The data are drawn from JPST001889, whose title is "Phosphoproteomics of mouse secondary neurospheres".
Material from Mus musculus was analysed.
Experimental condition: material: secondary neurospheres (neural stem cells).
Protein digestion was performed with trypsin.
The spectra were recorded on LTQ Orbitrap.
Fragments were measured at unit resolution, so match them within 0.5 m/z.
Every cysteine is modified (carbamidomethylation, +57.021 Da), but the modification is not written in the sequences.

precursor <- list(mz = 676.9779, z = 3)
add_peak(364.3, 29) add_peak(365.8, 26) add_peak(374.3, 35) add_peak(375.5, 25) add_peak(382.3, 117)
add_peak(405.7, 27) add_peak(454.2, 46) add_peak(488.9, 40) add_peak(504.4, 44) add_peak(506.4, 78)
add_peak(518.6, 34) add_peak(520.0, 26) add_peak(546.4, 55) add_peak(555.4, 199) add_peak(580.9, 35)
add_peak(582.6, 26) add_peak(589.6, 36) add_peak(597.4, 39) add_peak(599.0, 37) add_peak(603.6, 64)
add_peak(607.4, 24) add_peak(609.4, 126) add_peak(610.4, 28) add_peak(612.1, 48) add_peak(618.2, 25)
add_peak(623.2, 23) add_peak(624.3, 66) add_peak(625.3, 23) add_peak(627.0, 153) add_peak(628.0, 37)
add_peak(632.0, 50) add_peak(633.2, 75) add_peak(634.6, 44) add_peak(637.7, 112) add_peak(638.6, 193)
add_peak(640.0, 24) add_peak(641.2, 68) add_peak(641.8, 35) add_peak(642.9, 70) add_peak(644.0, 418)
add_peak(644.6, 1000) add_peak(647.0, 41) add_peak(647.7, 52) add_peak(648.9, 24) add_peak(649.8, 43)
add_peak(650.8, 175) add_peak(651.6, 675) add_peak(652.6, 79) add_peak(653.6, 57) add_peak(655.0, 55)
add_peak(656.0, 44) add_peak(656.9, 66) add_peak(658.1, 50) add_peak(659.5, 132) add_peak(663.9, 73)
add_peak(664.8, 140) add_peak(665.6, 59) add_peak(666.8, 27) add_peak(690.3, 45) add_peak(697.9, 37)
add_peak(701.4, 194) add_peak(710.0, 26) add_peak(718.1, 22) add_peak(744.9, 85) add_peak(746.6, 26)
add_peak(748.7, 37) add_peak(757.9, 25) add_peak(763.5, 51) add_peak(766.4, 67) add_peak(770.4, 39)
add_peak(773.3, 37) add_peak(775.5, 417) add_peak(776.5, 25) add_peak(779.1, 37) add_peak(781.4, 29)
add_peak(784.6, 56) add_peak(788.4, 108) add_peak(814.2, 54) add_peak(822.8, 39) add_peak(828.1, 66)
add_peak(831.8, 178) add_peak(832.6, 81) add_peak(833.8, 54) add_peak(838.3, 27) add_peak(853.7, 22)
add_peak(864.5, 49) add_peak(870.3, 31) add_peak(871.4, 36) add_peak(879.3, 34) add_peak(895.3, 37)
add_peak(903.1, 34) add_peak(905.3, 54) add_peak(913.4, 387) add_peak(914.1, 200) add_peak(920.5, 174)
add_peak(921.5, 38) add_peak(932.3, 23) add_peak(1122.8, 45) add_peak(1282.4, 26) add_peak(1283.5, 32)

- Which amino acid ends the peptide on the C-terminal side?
  It is arginine (R).

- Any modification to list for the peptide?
  Yes. Modification entry: phosphorylation on S3.

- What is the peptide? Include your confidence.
  RRS(+79.97)PGLCSDSSLEESLR
Assignment confidence: 0.98
Runners-up: none close

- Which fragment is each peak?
  y4 504.4
y8 920.5
y14^2+ 775.5
b9^2+ 555.4
b11 +SS 1283.5
b3-H3PO4 382.3
b9-H3PO4^2+ 506.4
b12-H3PO4^2+ 649.8
b14-H3PO4^2+ 779.1
p-H3PO4^3+ 644.6
y8 M+1 921.5

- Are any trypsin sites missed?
  2, C-terminal to R1 and R2.

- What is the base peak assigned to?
  Assignment for m/z 644.6: p-H3PO4^3+, i.e. the whole peptide after loss of phosphoric acid.

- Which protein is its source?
  Zinc finger protein 318 (Znf318, Q99PP2), residues 165 to 181.